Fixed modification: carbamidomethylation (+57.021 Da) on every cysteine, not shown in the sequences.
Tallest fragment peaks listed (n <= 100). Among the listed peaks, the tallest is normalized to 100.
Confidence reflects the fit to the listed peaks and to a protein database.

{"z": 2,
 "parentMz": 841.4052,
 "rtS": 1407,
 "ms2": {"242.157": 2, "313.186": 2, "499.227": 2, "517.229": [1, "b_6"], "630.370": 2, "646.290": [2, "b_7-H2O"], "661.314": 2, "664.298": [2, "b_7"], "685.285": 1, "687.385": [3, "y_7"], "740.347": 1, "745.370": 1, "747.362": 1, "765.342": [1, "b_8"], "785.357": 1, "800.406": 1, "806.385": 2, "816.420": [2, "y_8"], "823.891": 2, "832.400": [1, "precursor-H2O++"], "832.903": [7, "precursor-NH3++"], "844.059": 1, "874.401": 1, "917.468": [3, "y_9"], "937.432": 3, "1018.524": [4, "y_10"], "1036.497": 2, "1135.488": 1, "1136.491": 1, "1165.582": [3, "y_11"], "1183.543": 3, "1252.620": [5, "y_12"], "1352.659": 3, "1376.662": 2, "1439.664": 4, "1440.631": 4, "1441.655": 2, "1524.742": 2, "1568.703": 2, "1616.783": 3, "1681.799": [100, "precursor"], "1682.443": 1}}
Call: ASN[+0.9840]GVSFTTEGALNANK (confidence 0.80)
Observed mass: 1680.796 Da

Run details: Source species: Phytophthora nicotianae. Sample conditions: material: zoospore flagella membrane fraction; time: zoospore stage; medium: V8 liquid medium, then 2% water agar for 7 days, zoospores released in water; extract: membrane-enriched (Mem-PER), SDS-PAGE gel band in-gel tryptic digest. The proteins were cleaved with trypsin. Data were collected on timsTOF Pro.